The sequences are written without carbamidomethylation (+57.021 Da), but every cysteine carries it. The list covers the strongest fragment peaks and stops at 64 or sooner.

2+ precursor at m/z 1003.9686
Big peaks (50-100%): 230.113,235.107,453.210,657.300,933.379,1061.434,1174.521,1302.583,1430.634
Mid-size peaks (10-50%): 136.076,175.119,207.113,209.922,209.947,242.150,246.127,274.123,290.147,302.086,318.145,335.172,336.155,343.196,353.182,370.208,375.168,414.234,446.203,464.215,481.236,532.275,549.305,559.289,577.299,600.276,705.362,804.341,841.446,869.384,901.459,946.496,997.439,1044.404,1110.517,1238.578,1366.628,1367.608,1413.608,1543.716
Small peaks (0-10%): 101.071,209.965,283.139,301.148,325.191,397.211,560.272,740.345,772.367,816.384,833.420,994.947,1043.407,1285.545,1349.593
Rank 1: YATQLQQLQEM(ox)GFYDR, probability 99%
Chemical formula: C88H131N23O29S
Precursor mass error: +1.1 ppm
Precursor neutral mass: 2005.923 Da
Peak labels:
y1: 175.119
y2: 290.147
y3: 453.210
y4: 600.276
y5: 657.300
y6: 804.341
y7: 933.379
y8: 1061.434
y9: 1174.521
y10: 1302.583
y11: 1430.634
y12: 1543.716
y12^2: 772.367
b2: 235.107
b3: 336.155
b4: 464.215
b5: 577.299
b6: 705.362
b7: 833.420
b8: 946.496
y7-CH4SO: 869.384
y8-CH4SO: 997.439
y8-NH3: 1044.404
y9-CH4SO: 1110.517
y10-CH4SO: 1238.578
y10-NH3: 1285.545
y11-NH3: 1413.608
b3-H2O: 318.145
b4-H2O: 446.203
b5-H2O: 559.289
b5-NH3: 560.272
b7-NH3: 816.384
a2: 207.113
a5: 549.305
prec-H2O^2: 994.947
int TQ: 230.113
int QL: 242.150
int ATQ-H2O: 283.139
int ATQ: 301.148
int TQL: 343.196
int QLQ: 370.208
int ATQL: 414.234
imm Q: 101.071
imm Y: 136.076

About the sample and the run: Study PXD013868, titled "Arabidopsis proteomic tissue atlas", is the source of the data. Species sampled: Arabidopsis thaliana. Sample details: strain: Columbia-0; genotype: wild type. Protein cleavage by trypsin. Measured on Q Exactive HF (HCD).